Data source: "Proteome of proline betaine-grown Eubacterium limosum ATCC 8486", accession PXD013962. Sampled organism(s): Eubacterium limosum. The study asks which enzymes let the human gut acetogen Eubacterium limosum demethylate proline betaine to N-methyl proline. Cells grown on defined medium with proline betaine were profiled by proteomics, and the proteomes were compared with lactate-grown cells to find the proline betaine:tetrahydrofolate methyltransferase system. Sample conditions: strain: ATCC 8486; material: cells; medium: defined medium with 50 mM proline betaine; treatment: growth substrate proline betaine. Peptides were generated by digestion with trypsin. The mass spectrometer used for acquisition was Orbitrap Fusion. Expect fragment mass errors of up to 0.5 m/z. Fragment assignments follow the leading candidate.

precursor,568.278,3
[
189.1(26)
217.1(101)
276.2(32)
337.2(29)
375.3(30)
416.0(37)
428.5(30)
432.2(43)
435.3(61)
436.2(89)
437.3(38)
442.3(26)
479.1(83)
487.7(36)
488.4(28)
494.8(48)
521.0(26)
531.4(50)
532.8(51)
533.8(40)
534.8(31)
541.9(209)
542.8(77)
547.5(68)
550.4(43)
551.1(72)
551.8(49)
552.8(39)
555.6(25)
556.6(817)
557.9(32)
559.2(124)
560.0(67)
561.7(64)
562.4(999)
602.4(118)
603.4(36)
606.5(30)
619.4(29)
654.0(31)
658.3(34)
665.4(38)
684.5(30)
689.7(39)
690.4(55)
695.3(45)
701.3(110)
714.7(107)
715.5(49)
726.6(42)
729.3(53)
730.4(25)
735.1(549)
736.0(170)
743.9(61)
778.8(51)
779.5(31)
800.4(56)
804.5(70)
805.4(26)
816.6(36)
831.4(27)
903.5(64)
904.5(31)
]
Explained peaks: 276.2 (y2 +EK); 375.3 (y3 +V); 602.4 (y5 +NI); 217.1 (b2 +TD); 658.3 (b5 +YDY); 729.3 (b6 +A); 714.7 (b13++); 479.1 (y9-H2O++); 735.1 (y13-H2O++); 189.1 (a2); 701.3 (a6); 562.4 (p-H2O+++); 603.4 (y5 M+1); 730.4 (b6 M+1)
Peptide matches:
* TDYDYATGTLNIVEK: 0.99
Share of listed intensity explained: 41%
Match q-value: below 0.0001
From protein: GGGtGRT protein (B2M23_11425, A0AAC9W3C5)
Location: 175-189
Residues whose order the peaks leave open: T1-D2, Y3-Y5, T7-L10, N11-I12, E14-K15